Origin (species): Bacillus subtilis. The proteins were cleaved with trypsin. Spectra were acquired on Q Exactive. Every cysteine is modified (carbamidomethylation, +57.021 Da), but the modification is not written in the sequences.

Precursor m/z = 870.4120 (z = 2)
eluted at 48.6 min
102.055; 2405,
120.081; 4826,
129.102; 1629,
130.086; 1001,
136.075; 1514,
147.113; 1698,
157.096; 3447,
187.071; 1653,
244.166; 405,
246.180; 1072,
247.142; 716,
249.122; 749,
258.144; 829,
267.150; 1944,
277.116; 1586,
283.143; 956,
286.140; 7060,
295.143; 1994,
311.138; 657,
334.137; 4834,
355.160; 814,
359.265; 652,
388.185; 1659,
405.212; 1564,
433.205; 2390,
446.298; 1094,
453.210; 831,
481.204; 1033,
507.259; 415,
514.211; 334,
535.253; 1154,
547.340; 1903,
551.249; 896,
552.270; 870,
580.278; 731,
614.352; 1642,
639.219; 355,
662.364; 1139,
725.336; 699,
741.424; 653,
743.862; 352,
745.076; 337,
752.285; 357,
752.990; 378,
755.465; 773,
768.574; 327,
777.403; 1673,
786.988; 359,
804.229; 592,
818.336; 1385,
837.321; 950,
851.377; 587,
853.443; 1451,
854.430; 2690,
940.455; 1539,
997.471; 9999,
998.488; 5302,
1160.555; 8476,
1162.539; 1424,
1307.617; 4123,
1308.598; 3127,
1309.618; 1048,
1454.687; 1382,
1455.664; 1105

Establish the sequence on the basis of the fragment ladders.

The precursor appears at m/z 870.4120 with charge 2+; its neutral mass is 1738.809 Da.

y ions: C-terminus first, starting mass water plus a proton (19.018):
y1 147.113: +128.095 = K
y2 246.180: +99.067 = V
y3 359.265: +113.085 = L/I
y4 446.298: +87.033 = S
y5 547.340: +101.042 = T
y6 662.364: +115.024 = D
y7 777.403: +115.039 = D
y8 940.455: +163.052 = Y
y9 997.471: +57.016 = G
y11 1307.617: +310.146 = a gap (could be F + Y, in either order)
y12 1454.687: +147.070 = F
Step from the last y ion to MH+: 285.13 = a gap (could be E + R, or V + W, in either order)

We read the b series from the N-terminus, starting from a proton (1.007):
b ion 157.096: +156.089 = a gap (could be R, or G + V, in either order)
b ion 286.140: +129.044 = E
b ion 433.205: +147.065 = F
b ion 580.278: +147.073 = F

Joining the ladders at b 580.278 and y 997.471: 163.08 = Y

The steps fix [gap 156.089]EFFYGYDDTSLVK, where a mass stands for residues that they leave open. L is written for L/I.

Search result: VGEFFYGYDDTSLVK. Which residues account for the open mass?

156.089 = VG (calculated 156.090)
Calculated mass 1738.809 Da; observed 1738.809 Da.

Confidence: secure
Matched peaks: {"997.47": "y(9)+", "1160.56": "y(10)+", "286.14": "b(3)+", "334.14": "int(GEF)", "120.08": "imm(F)", "1307.62": "y(11)+", "157.10": "b(2)+", "102.06": "imm(E)", "433.21": "b(4)+", "295.14": "int(FF)", "267.15": "int(FF-CO)", "547.34": "y(5)+", "147.11": "y(1)+", "777.40": "y(7)+", "187.07": "int(GE)", "129.10": "a(2)+", "277.12": "int(EF)", "405.21": "a(4)+", "940.46": "y(8)+", "136.08": "imm(Y)", "1454.69": "y(12)+", "662.36": "y(6)+", "446.30": "y(4)+", "246.18": "y(2)+", "130.09": "y(1)-NH3+", "283.14": "int(FY-CO)", "258.14": "a(3)+", "249.12": "int(EF-CO)", "580.28": "b(5)+", "725.34": "b(6)-H2O+", "311.14": "int(FY)", "359.27": "y(3)+"}